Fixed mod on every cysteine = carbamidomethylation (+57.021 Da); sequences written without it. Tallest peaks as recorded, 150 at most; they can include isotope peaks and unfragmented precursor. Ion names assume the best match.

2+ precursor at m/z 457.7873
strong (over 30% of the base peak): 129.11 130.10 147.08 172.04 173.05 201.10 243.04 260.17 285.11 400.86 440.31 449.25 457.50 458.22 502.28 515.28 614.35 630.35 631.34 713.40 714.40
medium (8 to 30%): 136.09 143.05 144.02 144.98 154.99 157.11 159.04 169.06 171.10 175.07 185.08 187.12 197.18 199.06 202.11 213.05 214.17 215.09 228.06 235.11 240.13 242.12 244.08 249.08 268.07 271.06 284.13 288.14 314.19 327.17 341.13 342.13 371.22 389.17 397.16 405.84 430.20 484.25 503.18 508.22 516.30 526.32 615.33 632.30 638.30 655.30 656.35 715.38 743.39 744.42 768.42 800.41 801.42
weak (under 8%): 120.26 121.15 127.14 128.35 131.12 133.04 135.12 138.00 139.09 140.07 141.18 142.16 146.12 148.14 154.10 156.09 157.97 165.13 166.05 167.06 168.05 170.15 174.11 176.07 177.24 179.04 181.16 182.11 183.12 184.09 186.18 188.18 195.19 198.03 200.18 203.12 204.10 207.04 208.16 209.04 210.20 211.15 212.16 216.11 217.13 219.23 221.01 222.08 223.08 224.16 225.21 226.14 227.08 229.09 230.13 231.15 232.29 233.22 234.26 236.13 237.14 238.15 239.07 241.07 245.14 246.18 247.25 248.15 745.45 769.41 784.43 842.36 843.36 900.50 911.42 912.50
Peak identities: 147.08 -> y_1, 260.17 -> y_2, 389.17 -> y_3, 502.28 -> y_4, 630.35 -> y_5, 743.39 -> y_6, 172.04 -> b_1, 285.11 -> b_2, 526.32 -> b_4, 655.30 -> b_5, 768.42 -> b_6, 129.11 -> y_1-H2O, 242.12 -> y_2-H2O, 371.22 -> y_3-H2O, 484.25 -> y_4-H2O, 268.07 -> b_2-NH3, 508.22 -> b_4-H2O, 638.30 -> b_5-NH3, 503.18 -> y_4 13C, 656.35 -> b_5 13C, 769.41 -> b_6 13C
Call: [+43.0058]-QLKIELK - 90%
Modifications: carbamylation on the N-terminus | Calculated monoisotopic mass: 913.5597 Da | Precursor mass error: +0.4 ppm | Share of listed intensity explained: 27% | Bond coverage: 6 of 6 | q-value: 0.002 | From protein: E3 ubiquitin-protein ligase BRE1A (RNF20, Q5VTR2) | Precursor neutral mass: 913.560 Da | Order not fixed by the main ion series: none

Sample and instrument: Organism: Homo sapiens. The proteins were cleaved with trypsin. Data acquired on Orbitrap Fusion Lumos. Fragment masses are of low resolution, good to about 0.5 m/z.